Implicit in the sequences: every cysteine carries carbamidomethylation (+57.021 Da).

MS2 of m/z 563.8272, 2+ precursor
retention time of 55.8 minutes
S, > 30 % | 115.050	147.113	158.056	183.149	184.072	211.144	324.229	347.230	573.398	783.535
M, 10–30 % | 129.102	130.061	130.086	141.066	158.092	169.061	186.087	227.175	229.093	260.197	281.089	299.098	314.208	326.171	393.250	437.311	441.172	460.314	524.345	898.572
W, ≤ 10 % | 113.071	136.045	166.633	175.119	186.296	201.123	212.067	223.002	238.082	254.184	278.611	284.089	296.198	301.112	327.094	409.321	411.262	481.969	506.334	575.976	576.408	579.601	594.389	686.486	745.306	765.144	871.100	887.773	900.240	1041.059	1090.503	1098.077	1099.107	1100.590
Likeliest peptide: [Carbamyl]-NADPILISLK - 99%
PTMs: carbamylation on the N-terminus; Chemical formula: C50H87N13O16; Precursor error: +0.4 ppm; Explained intensity: 49%; Source protein: Coronin-1C (CORO1C, Q9ULV4); Location: 382-391; Taxon: Homo sapiens; Order taken from the database: none
Identified fragments: 147.113 is y(1) +K, 260.197 is y(2) +L, 347.230 is y(3) +S, 460.314 is y(4) +I, 573.398 is y(5) +L, 686.486 is y(6) +I, 783.535 is y(7) +P, 898.572 is y(8) +D, 158.056 is b(1) +[Carbamyl]-N, 229.093 is b(2) +A, 441.172 is b(4) +DP, 129.102 is y(1)-H2O, 130.086 is y(1)-NH3, 212.067 is b(2)-NH3, 327.094 is b(3)-NH3, 130.061 is a(1), 296.198 is internal LIS-H2O, 314.208 is internal LIS, 324.229 is internal PIL, 326.171 is internal DPI, 437.311 is internal PILI, 524.345 is internal PILIS

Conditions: Biological source: Homo sapiens. Sample details: clinical group: histologically normal; time: adult; material: platelets; extract: basic reversed-phase peptide fractionation; method: basic reversed-phase fractionation, LTQ Orbitrap Velos; fraction: 13. Enzyme used for proteolysis: trypsin. Note that fragmentation was by HCD.